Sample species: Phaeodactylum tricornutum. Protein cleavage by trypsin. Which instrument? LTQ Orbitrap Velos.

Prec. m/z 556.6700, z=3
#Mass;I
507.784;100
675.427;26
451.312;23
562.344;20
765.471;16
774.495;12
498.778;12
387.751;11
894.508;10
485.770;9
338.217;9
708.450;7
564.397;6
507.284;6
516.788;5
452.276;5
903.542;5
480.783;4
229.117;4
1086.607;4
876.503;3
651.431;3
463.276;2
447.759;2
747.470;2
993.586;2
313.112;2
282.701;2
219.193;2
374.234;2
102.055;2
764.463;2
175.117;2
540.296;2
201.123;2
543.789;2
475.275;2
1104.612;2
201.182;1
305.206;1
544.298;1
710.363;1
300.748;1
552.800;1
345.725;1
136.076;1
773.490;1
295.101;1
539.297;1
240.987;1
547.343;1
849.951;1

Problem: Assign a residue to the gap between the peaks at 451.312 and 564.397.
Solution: Observed difference: 113.085. Matching residue: leucine or isoleucine (L/I). Residue mass: 113.084.

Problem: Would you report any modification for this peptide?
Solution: Yes. On the peptide: an iTRAQ 8-plex tag on the N-terminus, deamidation on Q6 and an iTRAQ 8-plex tag on K11.

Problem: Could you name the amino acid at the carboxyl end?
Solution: Lysine [K].

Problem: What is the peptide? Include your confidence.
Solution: [iTRAQ8plex]-SAVIVQ[Deamidated]GGSLK[iTRAQ8plex]
Est. probability: 99%
Lower-ranked matches: none

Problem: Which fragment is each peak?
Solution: y1 (451.312); y2 (564.397); y2++ (282.701); y3 (651.431); y4 (708.450); y5 (765.471); y6 (894.508); y6++ (447.759); y7 (993.586); b2 (463.276); b3 (562.344); b4 (675.427); b5 (774.495); b6 (903.542); b9 (1104.612); y4-H2O++ (345.725); y5-H2O (747.470); y5-H2O++ (374.234); y6-H2O (876.503); b9-H2O (1086.607); internal SL (201.123); internal VQ[Deamidated] (229.117)

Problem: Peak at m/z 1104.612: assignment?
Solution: m/z 1104.612, ion b9, the first 9 residues (SAVIVQGGS), charge 1+.